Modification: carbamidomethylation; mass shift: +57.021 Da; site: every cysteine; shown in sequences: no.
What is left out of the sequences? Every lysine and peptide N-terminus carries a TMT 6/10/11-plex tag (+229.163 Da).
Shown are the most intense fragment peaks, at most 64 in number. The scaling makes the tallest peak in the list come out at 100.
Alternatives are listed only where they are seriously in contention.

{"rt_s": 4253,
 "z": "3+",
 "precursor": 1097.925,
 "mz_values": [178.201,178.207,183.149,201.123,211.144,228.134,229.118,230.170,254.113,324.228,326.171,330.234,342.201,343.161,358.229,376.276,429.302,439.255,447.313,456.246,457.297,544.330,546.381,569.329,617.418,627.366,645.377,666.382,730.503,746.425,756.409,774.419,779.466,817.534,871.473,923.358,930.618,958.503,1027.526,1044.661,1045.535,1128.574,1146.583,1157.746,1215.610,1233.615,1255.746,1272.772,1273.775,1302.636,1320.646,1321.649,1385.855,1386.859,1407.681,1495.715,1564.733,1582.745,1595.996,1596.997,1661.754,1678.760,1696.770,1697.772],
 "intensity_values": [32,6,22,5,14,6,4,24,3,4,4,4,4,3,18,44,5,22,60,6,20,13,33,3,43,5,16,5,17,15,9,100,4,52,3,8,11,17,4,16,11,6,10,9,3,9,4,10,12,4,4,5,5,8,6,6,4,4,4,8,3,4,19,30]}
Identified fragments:
ion	m/z
y1 +K	376.28
y2 +A	447.31
y3 +V	546.38
y4 +A	617.42
y5 +L	730.50
y6 +S	817.53
y7 +I	930.62
y8 +N	1044.66
y9 +L	1157.75
y10 +D	1272.77
y11 +L	1385.86
y13 +PI	1596.00
b1 +Q	358.23
b2 +V	457.30
b3 +S	544.33
b4 +T	645.38
b5 +E	774.42
b6 +P	871.47
b7 +S	958.50
b8 +S	1045.54
b9 +T	1146.58
b10 +S	1233.62
b11 +S	1320.65
b12 +S	1407.68
b15 +SSD	1696.77
y10-NH3	1255.75
b4-H2O	627.37
b5-H2O	756.41
b8-H2O	1027.53
b9-H2O	1128.57
b10-H2O	1215.61
b11-H2O	1302.64
b15-H2O	1678.76
a1	330.23
a2	429.30
a5	746.43
int. PI-CO	183.15
int. IS	201.12
int. PI	211.14
int. LN	228.13
int. LD	229.12
int. PIL	324.23
int. DPI	326.17
int. ILD	342.20
int. DLN	343.16
int. DPIL	439.26
int. LDLN	456.25
int. PILDLN	666.38
intact tag	230.17
y10 isotope	1273.78
b11 isotope	1321.65
y11 isotope	1386.86
y13 isotope	1597.00
b15 isotope	1697.77
Best candidate: QVSTEPSSTSSSSSDPILDLNISLAVAK [confident, 99%]
Elemental formula: C135[13C]8H241N33[15N]2O52 | Calculated mass: 3290.7499 Da | Protein's organism: Mus musculus | Order taken from the database: S13-D15, P16-I17

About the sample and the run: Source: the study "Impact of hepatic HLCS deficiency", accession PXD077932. Source species: Mus musculus. Sample details: run type: fraction series; material: liver; genotype: Hlcs floxed; time: 24 h fasted; tmt mix: eGFP-injected control and iCre-injected Hlcs liver knockout; fraction: 5. Digest: trypsin. Acquisition: HCD on Orbitrap Fusion Lumos.